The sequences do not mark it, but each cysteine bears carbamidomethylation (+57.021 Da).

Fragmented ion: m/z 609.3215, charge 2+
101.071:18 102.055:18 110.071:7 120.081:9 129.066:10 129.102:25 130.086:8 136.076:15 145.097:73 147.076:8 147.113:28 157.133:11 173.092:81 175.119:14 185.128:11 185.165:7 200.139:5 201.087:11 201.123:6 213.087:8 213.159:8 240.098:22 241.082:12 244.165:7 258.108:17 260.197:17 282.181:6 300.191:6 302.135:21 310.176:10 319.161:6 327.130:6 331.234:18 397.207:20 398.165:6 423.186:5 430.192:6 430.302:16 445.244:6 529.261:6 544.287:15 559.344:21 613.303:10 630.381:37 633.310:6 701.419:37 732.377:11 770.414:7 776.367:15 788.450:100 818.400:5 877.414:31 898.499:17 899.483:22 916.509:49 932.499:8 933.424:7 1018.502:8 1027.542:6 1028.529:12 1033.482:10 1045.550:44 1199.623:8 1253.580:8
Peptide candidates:
- TAEQSAAEVALK, probability 99%
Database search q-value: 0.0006 | Observed mass: 1216.628 Da | Order not fixed by the main ion series: T1-A2
Annotation:
- Imm-Q, 101.071
- Imm-E, 102.055
- y(1)-18, 129.102
- y(1)-17, 130.086
- a(2), 145.097
- y(1), 147.113
- int(AL-28), 157.133
- b(2), 173.092
- int(AL), 185.128
- int(AE), 201.087
- int(EQ-18), 240.098
- int(EQ), 258.108
- y(2), 260.197
- b(3), 302.135
- y(3), 331.234
- b(4), 430.192
- y(4), 430.302
- y(5), 559.344
- y(6), 630.381
- y(7), 701.419
- y(8), 788.450
- y(9)-18, 898.499
- y(9)-17, 899.483
- y(9), 916.509
- y(10)-18, 1027.542
- y(10)-17, 1028.529
- y(10), 1045.550

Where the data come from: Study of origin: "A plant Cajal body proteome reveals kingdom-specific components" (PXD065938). The biological source of the sample is Nicotiana benthamiana. Sample details: material: leaf nuclear fractions and isolated Cajal bodies; extract: fluorescence-activated sorted nuclei and particles, crosslink reversed; method: label-free, Orbitrap Exploris 480, top20 HCD; pooled peak list. Peptides were produced with trypsin as the protease. Fragment m/z values are singly charged equivalents where a charge could be assigned, and as recorded otherwise.